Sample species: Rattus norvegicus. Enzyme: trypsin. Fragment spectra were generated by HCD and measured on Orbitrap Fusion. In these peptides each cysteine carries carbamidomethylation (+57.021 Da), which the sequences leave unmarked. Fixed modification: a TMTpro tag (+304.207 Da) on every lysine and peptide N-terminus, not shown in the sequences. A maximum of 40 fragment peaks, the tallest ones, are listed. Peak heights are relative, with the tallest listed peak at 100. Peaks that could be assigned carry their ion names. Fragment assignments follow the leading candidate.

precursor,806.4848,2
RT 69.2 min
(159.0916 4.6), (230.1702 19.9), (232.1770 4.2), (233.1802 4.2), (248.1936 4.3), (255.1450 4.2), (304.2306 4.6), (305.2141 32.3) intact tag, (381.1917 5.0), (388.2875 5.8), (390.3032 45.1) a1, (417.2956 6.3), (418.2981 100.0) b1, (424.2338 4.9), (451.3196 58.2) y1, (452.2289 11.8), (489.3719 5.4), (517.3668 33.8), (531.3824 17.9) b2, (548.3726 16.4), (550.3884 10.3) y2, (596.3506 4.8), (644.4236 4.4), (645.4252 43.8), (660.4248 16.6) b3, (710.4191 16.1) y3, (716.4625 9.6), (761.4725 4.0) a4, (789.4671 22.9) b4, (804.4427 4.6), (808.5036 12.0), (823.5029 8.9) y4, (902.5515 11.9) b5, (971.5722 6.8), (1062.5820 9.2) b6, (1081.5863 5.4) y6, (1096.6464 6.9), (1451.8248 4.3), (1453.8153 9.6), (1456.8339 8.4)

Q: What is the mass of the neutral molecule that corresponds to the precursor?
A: Subtract 1.00728 from the m/z and multiply the result by 2: 1610.955 Da.

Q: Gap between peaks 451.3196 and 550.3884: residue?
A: The match is valine (V): gap 99.0688, residue mass 99.0684.

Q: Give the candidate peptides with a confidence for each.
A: LIEELCVK
Confidence: 99%

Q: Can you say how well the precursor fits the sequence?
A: Calc. m/z 806.4854, error -0.8 ppm.